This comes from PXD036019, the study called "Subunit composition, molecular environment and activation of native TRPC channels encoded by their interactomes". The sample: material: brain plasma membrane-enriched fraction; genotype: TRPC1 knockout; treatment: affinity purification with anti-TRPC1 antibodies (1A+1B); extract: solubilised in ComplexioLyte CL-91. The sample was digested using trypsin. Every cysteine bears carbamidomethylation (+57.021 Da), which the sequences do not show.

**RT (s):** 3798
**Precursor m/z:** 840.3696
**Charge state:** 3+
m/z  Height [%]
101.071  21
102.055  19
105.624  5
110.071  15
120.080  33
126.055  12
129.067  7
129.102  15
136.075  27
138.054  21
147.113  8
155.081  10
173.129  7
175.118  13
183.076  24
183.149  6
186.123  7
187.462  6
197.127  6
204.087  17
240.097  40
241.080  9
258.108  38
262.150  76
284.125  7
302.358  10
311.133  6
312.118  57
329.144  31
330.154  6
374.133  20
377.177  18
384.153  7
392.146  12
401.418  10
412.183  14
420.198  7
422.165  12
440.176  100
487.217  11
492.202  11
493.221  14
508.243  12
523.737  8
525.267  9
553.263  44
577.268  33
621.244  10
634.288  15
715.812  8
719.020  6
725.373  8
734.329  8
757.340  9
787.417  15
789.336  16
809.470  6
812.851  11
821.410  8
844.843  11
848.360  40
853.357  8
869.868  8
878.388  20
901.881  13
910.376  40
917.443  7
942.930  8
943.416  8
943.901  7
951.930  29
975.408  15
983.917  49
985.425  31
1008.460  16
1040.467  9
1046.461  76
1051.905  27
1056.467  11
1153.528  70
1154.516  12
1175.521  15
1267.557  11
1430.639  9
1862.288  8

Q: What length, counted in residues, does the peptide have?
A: Peptide length = 21 residues.

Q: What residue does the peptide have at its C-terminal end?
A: Arginine, R.

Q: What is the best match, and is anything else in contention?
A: (-17.03)-QAEQLFNQM(+15.99)YNPAHNIEDDSR
Probability: 0.99

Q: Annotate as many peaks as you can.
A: 440.18 (b4); 262.15 (y2); 1153.53 (y10); 312.12 (b3); 983.92 (y16 2+); 553.26 (b5); 848.36 (y7); 910.38 (y15 2+); 240.10 (internal EQ-H2O); 258.11 (internal EQ); 120.08 (immonium F); 577.27 (y10 2+); 985.43 (y8); 329.14 (internal AEQ); 951.93 (y16-CH4SO 2+); 136.08 (immonium Y); 183.08 (b2); 101.07 (immonium Q); 878.39 (y15-CH4SO 2+); 102.06 (immonium E); 377.18 (y3); 1008.46 (y17-CH4SO 2+); 789.34 (y13 2+); 110.07 (immonium H); 634.29 (y11 2+); 975.41 (y16-NH3 2+); 493.22 (y8 2+); 412.18 (a4); 901.88 (y15-NH3 2+); 175.12 (y1); 422.17 (b4-H2O); 1154.52 (y10 M+1); 1267.56 (y11); 844.84 (y14-NH3 2+); 1056.47 (y9); 492.20 (y4); 155.08 (a2); 621.24 (y5); 525.27 (a5); 1040.47 (y17 2+); 1430.64 (y12); 757.34 (y13-CH4SO 2+); 853.36 (y14 2+); 734.33 (y6); 715.81 (y12 2+); 284.13 (a3); 420.20 (internal NPAH); 311.13 (y5 2+)